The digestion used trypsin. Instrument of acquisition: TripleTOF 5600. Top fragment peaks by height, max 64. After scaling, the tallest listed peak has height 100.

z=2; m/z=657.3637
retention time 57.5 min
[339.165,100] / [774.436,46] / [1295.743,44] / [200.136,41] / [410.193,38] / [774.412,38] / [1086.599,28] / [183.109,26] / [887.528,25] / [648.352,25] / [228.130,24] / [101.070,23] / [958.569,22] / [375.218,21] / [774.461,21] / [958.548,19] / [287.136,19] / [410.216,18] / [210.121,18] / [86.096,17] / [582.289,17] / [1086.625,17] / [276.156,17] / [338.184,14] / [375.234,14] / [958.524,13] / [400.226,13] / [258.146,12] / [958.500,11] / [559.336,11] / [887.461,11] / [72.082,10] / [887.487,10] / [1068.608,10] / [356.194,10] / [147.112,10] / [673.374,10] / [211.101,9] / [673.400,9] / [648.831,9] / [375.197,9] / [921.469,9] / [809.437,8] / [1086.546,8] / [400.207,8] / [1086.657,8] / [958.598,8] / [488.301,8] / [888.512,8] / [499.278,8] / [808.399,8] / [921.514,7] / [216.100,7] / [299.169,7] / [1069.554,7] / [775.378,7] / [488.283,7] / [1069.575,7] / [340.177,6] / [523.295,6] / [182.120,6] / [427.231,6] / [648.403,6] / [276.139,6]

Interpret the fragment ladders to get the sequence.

The precursor ion at m/z 657.3637 carries charge 2+, so its neutral mass is 1312.713 Da.

The y series is read from the C-terminus and starts from water plus a proton (19.018):
y1 147.112: +128.094 = K
y2 276.156: +129.044 = E
y3 375.218: +99.062 = V
y4 488.301: +113.083 = L/I
y5 559.336: +71.035 = A
y7 774.436: +215.100 = a gap that could be N + T, or Q + S
y8 887.528: +113.092 = L/I
y9 958.548: +71.020 = A
y10 1086.625: +128.077 = Q
From: last y ion; to: whole peptide (MH+); difference: 227.10 = an unassigned stretch

The b series is read from the N-terminus and starts from a proton (1.007):
b2 228.130: +227.123 = a gap that could be A + R, or L/I + N, or Q + V
b3 356.194: +128.064 = Q
b4 427.231: +71.037 = A

Combined: [227.123]QAL[215.100]ALVEK. These steps give only the mass of each gap. Read L as L or I.

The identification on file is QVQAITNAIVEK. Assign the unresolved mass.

QV weighs 227.127, for the gap of 227.123.
TN weighs 215.091, for the gap of 215.100.
Total: 1312.735 Da calculated, 1312.713 Da from the precursor.

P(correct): 0.99
Matched peaks:
72.082: V immonium
86.096: L/I immonium
101.070: a1
147.112: y1
200.136: a2
210.121: b2-18
211.101: b2-17
216.100: int TN
228.130: b2
258.146: y2-18
276.156: y2
287.136: int TNA
299.169: int VQA
338.184: b3-18
339.165: b3-17
356.194: b3
375.218: y3
410.193: b4-17
427.231: b4
488.301: y4
523.295: b5-17
559.336: y5
648.352: p-18^2
673.400: y6
774.436: y7
808.399: b8-18
809.437: b8-17
887.528: y8
921.514: b9-18
958.548: y9
1068.608: y10-18
1069.575: y10-17
1086.625: y10